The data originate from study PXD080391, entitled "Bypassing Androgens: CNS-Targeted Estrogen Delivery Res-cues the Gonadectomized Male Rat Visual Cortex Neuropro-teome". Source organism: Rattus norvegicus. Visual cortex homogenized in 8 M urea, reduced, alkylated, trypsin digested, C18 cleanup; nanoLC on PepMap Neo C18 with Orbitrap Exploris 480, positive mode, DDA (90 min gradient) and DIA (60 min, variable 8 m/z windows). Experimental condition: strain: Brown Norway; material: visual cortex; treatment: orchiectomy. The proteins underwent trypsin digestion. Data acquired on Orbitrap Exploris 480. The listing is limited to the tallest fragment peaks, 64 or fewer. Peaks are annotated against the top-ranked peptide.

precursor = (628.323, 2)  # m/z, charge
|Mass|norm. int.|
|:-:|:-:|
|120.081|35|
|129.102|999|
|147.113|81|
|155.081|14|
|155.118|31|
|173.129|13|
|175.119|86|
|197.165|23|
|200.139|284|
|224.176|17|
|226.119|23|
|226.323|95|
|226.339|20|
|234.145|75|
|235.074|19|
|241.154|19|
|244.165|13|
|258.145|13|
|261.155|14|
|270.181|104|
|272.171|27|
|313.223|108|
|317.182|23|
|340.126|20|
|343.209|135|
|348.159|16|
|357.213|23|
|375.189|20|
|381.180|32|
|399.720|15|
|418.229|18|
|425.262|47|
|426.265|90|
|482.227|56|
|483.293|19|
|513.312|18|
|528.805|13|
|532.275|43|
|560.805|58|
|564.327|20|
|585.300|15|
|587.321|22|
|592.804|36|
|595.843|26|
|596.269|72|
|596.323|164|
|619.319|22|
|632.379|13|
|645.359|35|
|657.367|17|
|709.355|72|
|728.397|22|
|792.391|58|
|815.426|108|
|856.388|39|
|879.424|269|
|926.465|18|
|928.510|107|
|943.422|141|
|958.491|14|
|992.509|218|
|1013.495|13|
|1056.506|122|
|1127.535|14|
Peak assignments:
147.113 → y1+ +K
234.145 → y2+ +S
381.180 → y3+ +M[Oxidation]
482.227 → y4+ +T
596.269 → y5+ +N
709.355 → y6+ +I
856.388 → y7+ +M[Oxidation]
943.422 → y8+ +S
1056.506 → y9+ +L
592.804 → y10++ +K
200.139 → b2+ +AK
313.223 → b3+ +L
129.102 → y1-H2O+
317.182 → y3-CH4SO+
418.229 → y4-CH4SO+
532.275 → y5-CH4SO+
645.359 → y6-CH4SO+
792.391 → y7-CH4SO+
879.424 → y8-CH4SO+
992.509 → y9-CH4SO+
560.805 → y10-CH4SO++
483.293 → b5-CH4SO+
596.323 → precursor-CH4SO++
619.319 → precursor-H2O++
348.159 → int(LSM[Oxidation])
Candidate: AKLSM[Oxidation]INTM[Oxidation]SK (0.99)
Elemental formula: C51H94N14O18S2
Monoisotopic mass: 1254.6312 Da
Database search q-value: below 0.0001
Protein's organism: Rattus norvegicus